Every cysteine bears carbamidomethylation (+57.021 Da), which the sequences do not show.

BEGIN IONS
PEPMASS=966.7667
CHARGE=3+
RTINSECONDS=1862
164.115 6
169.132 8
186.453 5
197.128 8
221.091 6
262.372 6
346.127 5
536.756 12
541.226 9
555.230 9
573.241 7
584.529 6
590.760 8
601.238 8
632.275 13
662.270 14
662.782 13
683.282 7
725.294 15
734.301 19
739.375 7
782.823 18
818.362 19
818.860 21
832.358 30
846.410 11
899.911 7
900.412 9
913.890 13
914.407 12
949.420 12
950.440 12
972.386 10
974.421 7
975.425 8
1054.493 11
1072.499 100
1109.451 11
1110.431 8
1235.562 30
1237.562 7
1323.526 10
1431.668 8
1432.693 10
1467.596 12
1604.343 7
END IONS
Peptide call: YGEGGHYHAHVDSGPVYPETICSHTK (good)
Chemical formula: C127H180N36O41S
Theoretical neutral mass: 2897.2827 Da
Precursor error: -1.5 ppm
Explained intensity: 66%
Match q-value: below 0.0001
Protein match: Transmembrane prolyl 4-hydroxylase (P4HTM, Q9NXG6)
Taxon: Homo sapiens
Residues whose order the peaks leave open: Y1-G2, E3-H6, Y7-A9, V11-D12, S13-G14, P18-E19, T20-I21, C22-K26
Peaks accounted for: 632.275 [y5]; 846.410 [y7 +TI]; 1072.499 [y9 +PE]; 536.756 [y9(2+)]; 1235.562 [y10 +Y]; 1431.668 [y12 +PV]; 221.091 [b2 +YG]; 601.238 [b6]; 972.386 [b9 +YHA]; 1109.451 [b10 +H]; 555.230 [b10(2+)]; 1323.526 [b12 +VD]; 662.270 [b12(2+)]; 1467.596 [b14 +SG]; 734.301 [b14(2+)]; 782.823 [b15(2+) +P]; 832.358 [b16(2+) +V]; 913.890 [b17(2+) +Y]; 1054.493 [y9-H2O]; 1237.562 [y22-H2O(2+)]; 725.294 [b14-H2O(2+)]; 573.241 [a6]; 169.132 [PV-CO internal]; 197.128 [PV internal]

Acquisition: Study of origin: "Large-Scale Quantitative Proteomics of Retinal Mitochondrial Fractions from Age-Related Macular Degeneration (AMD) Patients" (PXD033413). The specimen is from Homo sapiens. Sample conditions: material: retinal pigment epithelium, organelle-enriched fraction; clinical group: early AMD (Minnesota Grading System stage 2). Proteins were proteolysed with trypsin. Instrument: Orbitrap Fusion Lumos.